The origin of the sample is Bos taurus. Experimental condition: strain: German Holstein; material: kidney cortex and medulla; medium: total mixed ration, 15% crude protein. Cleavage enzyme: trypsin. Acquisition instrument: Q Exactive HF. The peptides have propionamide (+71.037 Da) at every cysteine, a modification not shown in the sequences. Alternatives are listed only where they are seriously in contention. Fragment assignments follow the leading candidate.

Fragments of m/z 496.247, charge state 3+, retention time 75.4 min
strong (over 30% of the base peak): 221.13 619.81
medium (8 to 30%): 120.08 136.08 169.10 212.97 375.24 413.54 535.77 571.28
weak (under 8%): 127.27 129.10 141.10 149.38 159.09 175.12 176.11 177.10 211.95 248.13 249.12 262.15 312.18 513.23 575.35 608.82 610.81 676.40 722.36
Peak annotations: y1 (175.12), y2 (262.15), y3 (375.24), y5 (575.35), y6 (676.40), y9(2+) (535.77), y10(2+) (571.28), y11(2+) (619.81), y11(3+) (413.54), b2 (249.12), y11-H2O(2+) (610.81), a2 (221.13), int(PA-CO) (141.10), int(PA) (169.10), Imm-F (120.08), Imm-W (159.09)
Possible identities:
1. TFPAWADTSILSR + a sodium ion in place of a proton (+21.982 Da) (site open), 90%
Protein's organism: Bos taurus
Neutral mass: 1485.719 Da